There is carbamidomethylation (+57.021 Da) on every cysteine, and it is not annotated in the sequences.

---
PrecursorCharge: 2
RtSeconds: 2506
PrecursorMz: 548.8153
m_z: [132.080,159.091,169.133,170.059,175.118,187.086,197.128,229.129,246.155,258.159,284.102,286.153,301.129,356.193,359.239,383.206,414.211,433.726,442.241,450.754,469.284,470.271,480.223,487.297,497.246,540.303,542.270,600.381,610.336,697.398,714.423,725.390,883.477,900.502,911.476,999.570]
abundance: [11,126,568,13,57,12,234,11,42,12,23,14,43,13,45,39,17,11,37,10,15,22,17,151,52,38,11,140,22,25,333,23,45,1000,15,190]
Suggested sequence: PVWNIQIAR (very high, 99%)
Monoisotopic mass: 1095.6189 Da
Mass error: -2.6 ppm
Share of listed intensity explained: 97%
Source protein: CST complex subunit STN1 (STN1, Q9H668)
Organism: Homo sapiens
Precursor neutral mass: 1095.616 Da
Residues whose order the peaks leave open: none
Ion assignments: 159.091 = Imm-W | 169.133 = a2 | 175.118 = y1 | 197.128 = b2 | 229.129 = y2-NH3 | 246.155 = y2 | 258.159 = int VW-CO | 286.153 = int VW | 301.129 = int WN | 356.193 = int NIQ | 359.239 = y3 | 383.206 = b3 | 414.211 = int WNI | 442.241 = y7-NH3^2 | 450.754 = y7^2 | 469.284 = y4-H2O | 470.271 = y4-NH3 | 480.223 = b4-NH3 | 487.297 = y4 | 497.246 = b4 | 540.303 = precursor-NH3^2 | 542.270 = int WNIQ | 600.381 = y5 | 610.336 = b5 | 697.398 = y6-NH3 | 714.423 = y6 | 883.477 = y7-NH3 | 900.502 = y7 | 999.570 = y8

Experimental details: Species sampled: Homo sapiens. Fragmented using HCD.